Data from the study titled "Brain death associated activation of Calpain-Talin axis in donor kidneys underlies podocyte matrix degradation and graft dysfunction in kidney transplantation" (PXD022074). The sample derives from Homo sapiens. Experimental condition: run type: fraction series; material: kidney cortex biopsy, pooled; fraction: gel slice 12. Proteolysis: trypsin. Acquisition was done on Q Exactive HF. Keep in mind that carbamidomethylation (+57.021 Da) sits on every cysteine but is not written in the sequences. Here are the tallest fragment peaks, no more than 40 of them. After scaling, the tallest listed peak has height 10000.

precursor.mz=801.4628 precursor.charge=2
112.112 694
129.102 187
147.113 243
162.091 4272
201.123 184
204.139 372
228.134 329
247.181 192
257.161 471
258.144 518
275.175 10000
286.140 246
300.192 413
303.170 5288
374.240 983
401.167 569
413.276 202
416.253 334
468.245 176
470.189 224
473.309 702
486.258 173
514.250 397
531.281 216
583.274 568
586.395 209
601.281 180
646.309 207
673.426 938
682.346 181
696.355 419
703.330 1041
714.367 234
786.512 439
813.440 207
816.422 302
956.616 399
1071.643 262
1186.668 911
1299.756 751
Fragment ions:
| m/z | ion |
|---|---|
| 147.11 | y1 |
| 275.18 | y2 |
| 374.24 | y3 |
| 473.31 | y4 |
| 586.40 | y5 |
| 673.43 | y6 |
| 786.51 | y7 |
| 956.62 | y9 |
| 1071.64 | y10 |
| 1186.67 | y11 |
| 1299.76 | y12 |
| 303.17 | b2 |
| 416.25 | b3 |
| 531.28 | b4 |
| 646.31 | b5 |
| 703.33 | b6 |
| 816.42 | b7 |
| 129.10 | y1-H2O |
| 257.16 | y2-H2O |
| 258.14 | y2-NH3 |
| 112.11 | a1 |
| 201.12 | IS internal |
| 228.13 | VQ internal |
| 286.14 | DGL internal |
| 300.19 | SLV internal |
| 401.17 | IDDG internal |
| 413.28 | ISLV internal |
First choice: (+26)-IYIDDGLISLVVQK
Estimated confidence: probable, 85%
Alternative assignments: none of these (unlikely, 15%)
Mods: an acetaldehyde adduct on the N-terminus
Monoisotopic mass: 1600.9076 Da
Matched intensity: 78%
Backbone bonds with an ion: 12 of 13
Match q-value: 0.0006
Taxon: Homo sapiens
Order not fixed by the main ion series: I1-Y2